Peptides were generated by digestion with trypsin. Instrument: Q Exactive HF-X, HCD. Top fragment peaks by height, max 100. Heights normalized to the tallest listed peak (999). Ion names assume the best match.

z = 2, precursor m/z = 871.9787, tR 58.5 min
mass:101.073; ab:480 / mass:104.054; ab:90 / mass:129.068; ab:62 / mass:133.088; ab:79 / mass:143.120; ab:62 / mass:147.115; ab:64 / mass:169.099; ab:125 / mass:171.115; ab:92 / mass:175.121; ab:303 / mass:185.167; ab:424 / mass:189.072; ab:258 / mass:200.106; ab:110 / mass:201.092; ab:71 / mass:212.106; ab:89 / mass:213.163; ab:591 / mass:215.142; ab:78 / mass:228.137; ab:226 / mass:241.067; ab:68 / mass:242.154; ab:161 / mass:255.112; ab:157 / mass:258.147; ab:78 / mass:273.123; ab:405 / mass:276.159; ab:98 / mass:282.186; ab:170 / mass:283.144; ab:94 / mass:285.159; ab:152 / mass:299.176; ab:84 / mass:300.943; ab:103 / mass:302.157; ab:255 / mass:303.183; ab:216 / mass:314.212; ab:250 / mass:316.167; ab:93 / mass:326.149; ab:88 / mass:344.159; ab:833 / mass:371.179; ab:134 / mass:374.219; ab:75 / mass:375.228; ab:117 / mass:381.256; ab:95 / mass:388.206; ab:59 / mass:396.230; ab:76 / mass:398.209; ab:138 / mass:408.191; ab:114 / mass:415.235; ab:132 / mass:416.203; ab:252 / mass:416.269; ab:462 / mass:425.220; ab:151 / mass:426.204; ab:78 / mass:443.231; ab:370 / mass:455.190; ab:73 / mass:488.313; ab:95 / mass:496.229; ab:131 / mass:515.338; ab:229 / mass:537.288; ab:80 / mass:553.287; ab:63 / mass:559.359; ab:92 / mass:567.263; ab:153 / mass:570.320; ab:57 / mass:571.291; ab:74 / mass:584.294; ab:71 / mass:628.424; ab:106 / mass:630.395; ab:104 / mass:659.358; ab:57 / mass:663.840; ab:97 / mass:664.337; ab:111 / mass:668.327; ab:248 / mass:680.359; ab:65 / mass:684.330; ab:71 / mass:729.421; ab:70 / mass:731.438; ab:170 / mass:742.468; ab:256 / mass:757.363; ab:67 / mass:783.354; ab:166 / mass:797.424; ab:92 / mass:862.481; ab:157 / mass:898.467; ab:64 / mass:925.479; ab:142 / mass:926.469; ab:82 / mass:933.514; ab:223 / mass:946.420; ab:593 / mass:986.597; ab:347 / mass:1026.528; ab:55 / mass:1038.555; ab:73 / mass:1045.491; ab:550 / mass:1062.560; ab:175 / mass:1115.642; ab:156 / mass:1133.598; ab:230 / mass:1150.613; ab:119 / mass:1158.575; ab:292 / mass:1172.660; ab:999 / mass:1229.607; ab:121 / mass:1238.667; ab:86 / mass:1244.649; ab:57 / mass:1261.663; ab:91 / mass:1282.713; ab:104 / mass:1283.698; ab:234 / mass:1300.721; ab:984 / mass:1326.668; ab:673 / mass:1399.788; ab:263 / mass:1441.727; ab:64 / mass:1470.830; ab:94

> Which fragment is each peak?
- 101.073: Q immonium
- 104.054: M immonium
- 175.121: y1
- 255.112: b3-H2O
- 273.123: b3
- 285.159: int. VQG
- 299.176: int. QAV
- 303.183: y2
- 316.167: a4
- 326.149: b4-H2O
- 344.159: b4
- 415.235: a5
- 416.269: y3
- 425.220: b5-H2O
- 426.204: b5-NH3
- 443.231: b5
- 515.338: y4
- 553.287: b6-H2O
- 571.291: b6
- 628.424: y5
- 742.468: y6
- 757.363: b8
- 986.597: y8
- 1115.642: y9
- 1172.660: y10
- 1282.713: y11-H2O
- 1283.698: y11-NH3
- 1300.721: y11
- 1399.788: y12
- 1470.830: y13

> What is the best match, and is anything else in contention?
#1 GSQAVQGELMNLVLQR - 0.99
Likely co-fragmented peptide: MGLNPALVYDMYAQR (2+, m/z 871.44): b2 189.072, b3 302.157, y3 374.219, b4 416.203, y4 537.288, b6 584.294, y5 668.327, y6 783.354, y7 946.420, y8 1045.491, y9 1158.575, y10 1229.607, y11 1326.668